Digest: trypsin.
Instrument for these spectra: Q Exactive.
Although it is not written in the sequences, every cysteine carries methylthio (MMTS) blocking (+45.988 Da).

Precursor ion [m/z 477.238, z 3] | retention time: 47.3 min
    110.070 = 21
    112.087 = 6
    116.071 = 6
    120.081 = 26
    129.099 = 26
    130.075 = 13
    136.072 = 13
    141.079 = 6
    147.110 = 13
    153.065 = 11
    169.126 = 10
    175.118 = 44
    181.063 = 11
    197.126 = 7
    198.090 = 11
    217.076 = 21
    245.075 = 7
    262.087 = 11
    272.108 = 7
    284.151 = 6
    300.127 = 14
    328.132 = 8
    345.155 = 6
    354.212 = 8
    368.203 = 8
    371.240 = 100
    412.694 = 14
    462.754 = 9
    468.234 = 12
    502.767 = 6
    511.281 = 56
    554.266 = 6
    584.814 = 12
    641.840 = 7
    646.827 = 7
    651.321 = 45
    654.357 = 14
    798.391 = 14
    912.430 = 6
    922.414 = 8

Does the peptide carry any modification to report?
Yes. To be listed: oxidation on M1.

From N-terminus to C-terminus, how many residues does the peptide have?
The peptide has 12 residues.

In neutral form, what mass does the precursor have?
1428.692 Da; that is (m/z − 1.00728) times 3.

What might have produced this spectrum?
M(ox)NFPNRPADPVR (prob. 99%)

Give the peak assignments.
ion	m/z
y1	175.118
y3	371.240
y6	654.357
y8^2+	462.754
y9^2+	511.281
y10^2+	584.814
y11^2+	641.840
b2	262.087
y3-NH3	354.212
y9-NH3^2+	502.767
b3-CH4SO	345.155
int PNR	368.203
int PNRPAD	651.321
imm R-NH3	112.087
imm F	120.081

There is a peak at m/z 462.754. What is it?
The signal at m/z 462.754 is annotated y8^2+: the last 8 residues (NRPADPVR), charge 2+.

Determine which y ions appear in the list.
y1, y3, y6, y8, y9, y10 and y11.

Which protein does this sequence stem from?
C-type cytochrome (FZL57_06980, A0A5Y8XRP3), residues 192 to 203; number of other genes with the same peptide: 19.